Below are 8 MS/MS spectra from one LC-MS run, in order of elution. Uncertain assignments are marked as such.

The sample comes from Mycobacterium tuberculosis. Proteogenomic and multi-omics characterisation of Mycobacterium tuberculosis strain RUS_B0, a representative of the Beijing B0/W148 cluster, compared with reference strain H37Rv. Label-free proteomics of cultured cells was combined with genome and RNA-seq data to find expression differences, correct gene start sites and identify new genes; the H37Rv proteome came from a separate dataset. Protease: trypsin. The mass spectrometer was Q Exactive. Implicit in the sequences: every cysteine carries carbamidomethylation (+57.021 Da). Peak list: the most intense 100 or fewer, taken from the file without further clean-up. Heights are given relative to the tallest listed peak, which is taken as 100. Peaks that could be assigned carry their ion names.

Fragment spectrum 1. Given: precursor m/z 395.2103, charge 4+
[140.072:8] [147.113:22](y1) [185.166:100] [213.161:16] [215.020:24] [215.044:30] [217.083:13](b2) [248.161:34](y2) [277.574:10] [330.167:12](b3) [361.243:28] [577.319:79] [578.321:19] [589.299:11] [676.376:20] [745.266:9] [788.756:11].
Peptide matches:
1. ESILDATERLMATK, highly likely
Bonds covered: 4 of 13; Protein: TetR family transcriptional regulator (acrR, A0A5R1ZFI9); Position in protein: 17-30

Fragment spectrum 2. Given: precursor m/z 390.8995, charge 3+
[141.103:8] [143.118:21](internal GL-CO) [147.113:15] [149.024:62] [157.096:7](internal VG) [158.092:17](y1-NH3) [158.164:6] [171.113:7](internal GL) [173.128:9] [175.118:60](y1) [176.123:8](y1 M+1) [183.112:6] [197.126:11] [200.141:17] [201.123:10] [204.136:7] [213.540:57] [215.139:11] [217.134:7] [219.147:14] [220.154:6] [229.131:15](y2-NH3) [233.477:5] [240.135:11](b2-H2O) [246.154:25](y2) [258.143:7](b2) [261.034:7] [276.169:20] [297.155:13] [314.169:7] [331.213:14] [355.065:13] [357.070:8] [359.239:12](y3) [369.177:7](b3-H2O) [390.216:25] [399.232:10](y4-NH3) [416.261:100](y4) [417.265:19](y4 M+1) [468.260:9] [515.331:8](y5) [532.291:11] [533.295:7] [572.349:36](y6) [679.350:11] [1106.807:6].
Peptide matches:
1. EKELVGVGLAR, almost certain
Bonds covered: 7 of 10; Protein: Uncharacterized protein Rv1738 (Rv1738, P9WLS3); Position in protein: 36-46

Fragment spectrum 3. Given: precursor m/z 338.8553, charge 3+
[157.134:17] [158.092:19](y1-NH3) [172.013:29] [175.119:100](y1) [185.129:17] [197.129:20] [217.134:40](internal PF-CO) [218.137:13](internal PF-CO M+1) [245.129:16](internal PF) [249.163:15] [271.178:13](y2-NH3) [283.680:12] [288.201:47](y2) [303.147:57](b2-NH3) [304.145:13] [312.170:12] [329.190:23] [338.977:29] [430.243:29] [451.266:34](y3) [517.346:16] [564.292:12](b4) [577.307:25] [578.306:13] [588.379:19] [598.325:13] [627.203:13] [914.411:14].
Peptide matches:
1. YRPFYLR, almost certain
Bonds covered: 3 of 6; Protein: Uncharacterized oxidoreductase Rv1543 (Rv1543, P9WGS1); Position in protein: 30-36

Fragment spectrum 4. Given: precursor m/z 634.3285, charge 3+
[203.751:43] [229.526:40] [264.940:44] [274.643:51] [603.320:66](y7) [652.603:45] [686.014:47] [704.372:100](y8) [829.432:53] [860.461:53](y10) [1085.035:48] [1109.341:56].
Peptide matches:
1. LASENNIDLAGVTGTGVGGR, about even

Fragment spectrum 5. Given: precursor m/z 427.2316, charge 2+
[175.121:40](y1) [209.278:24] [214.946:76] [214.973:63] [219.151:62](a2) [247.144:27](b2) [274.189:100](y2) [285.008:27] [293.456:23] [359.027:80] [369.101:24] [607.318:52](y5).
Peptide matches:
1. VFAFDVR, highly likely
Bonds covered: 3 of 6

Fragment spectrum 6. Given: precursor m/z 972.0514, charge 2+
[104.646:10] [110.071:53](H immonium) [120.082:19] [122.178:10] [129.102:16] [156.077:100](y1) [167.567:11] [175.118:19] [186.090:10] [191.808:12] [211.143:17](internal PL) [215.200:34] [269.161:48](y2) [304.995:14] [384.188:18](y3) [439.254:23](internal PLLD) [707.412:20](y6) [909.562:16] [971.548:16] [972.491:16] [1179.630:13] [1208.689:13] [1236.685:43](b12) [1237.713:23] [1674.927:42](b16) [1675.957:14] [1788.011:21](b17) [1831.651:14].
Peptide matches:
1. IAERPGLTVGLEPLLDLH, about even

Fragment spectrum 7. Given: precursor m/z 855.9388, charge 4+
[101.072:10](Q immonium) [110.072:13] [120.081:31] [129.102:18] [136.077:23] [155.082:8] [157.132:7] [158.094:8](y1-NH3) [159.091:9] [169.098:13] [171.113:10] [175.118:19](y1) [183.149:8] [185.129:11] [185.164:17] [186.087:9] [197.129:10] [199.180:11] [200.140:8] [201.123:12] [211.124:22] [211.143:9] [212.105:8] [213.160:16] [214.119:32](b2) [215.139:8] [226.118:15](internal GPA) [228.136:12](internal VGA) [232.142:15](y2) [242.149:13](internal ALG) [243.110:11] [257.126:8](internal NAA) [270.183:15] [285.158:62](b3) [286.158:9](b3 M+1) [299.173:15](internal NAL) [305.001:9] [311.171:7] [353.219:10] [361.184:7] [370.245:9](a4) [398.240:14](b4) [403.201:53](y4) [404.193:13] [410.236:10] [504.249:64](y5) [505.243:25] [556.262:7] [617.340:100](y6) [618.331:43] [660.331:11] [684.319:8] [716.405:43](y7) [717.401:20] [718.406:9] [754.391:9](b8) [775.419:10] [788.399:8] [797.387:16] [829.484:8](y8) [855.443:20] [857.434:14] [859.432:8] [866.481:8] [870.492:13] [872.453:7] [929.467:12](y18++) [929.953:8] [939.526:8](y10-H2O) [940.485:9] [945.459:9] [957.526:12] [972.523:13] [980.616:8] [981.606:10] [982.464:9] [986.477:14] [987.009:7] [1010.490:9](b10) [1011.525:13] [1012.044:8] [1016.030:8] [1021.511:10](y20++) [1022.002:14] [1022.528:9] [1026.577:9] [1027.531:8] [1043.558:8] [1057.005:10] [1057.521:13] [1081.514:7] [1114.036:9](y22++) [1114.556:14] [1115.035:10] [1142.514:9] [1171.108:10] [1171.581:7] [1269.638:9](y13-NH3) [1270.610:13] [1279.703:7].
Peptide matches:
1. VNALGPAMQQALNAAIDNADRDDVGALVITGNGR, highly likely
Bonds covered: 15 of 33; Protein: Enoyl-CoA hydratase EchA3 (echA3, A0A2I7W4I2); Position in protein: 23-56

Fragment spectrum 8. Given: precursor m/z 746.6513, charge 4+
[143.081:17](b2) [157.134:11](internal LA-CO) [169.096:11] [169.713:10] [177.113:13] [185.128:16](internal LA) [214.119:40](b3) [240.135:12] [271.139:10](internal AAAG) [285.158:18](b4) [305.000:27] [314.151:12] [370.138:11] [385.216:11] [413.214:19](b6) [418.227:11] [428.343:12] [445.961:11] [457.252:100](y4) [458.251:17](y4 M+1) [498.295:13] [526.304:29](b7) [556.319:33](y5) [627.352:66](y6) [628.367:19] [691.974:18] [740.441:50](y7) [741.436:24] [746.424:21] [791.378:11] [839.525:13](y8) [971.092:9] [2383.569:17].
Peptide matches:
1. AAAAAGIPFSLSTLATCAIEDLVIAVPQGR, highly likely
Bonds covered: 10 of 29; Protein: Putative L-lactate dehydrogenase (lldD, P9WND5); Position in protein: 126-155